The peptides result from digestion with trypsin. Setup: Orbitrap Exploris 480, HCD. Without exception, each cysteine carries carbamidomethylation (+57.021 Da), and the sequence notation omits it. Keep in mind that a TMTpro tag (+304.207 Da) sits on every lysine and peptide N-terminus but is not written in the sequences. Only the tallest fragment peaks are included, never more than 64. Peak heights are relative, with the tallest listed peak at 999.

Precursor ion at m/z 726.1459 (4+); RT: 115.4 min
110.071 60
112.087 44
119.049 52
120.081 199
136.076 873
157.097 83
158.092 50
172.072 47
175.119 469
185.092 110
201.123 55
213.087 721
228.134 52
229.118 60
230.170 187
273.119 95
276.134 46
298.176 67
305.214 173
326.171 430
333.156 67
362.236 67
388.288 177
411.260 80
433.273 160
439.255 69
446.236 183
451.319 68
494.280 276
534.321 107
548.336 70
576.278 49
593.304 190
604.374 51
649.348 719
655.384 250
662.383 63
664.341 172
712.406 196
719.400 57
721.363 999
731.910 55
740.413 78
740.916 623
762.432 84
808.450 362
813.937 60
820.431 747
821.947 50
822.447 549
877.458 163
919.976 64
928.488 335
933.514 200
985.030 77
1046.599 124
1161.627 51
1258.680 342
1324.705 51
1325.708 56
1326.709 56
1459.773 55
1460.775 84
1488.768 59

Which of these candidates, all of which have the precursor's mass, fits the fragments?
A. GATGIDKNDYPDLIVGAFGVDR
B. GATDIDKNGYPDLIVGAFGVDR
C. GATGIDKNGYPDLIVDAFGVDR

B fits best. Matched b and y ions by option: 17 for A, 22 for B and 7 for C.

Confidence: 0.99
Peak annotations: y7 721.36 | Imm-Y 136.08 | y8 820.43 | int PD 213.09 | b4 649.35 | b9++ 740.92 | b10++ 822.45 | y1 175.12 | int PDL 326.17 | y12 1258.68 | b12++ 928.49 | b7++ 655.38 | y9 933.51 | Imm-F 120.08 | b8++ 712.41 | y5 593.30 | y4 446.24 | whole tag 305.21 | y6 664.34 | b6 877.46 | b2 433.27 | y10 1046.60 | int PD-CO 185.09 | b3 534.32 | y2-NH3 273.12 | b5 762.43 | int VG 157.10 | b13++ 985.03 | int DK 548.34 | int PDLI 439.26 | int GAFG 333.16 | b1 362.24 | b12-NH3++ 919.98 | int DKN 662.38 | b10-NH3++ 813.94 | int DI 229.12 | int DKNG 719.40 | b9-H2O++ 731.91 | int DI-CO 201.12 | int VGA 228.13 | int KNG 604.37 | y11 1161.63 | y1-NH3 158.09 | y5-NH3 576.28 | int NG 172.07 | int GAF 276.13 | Imm-R-NH3 112.09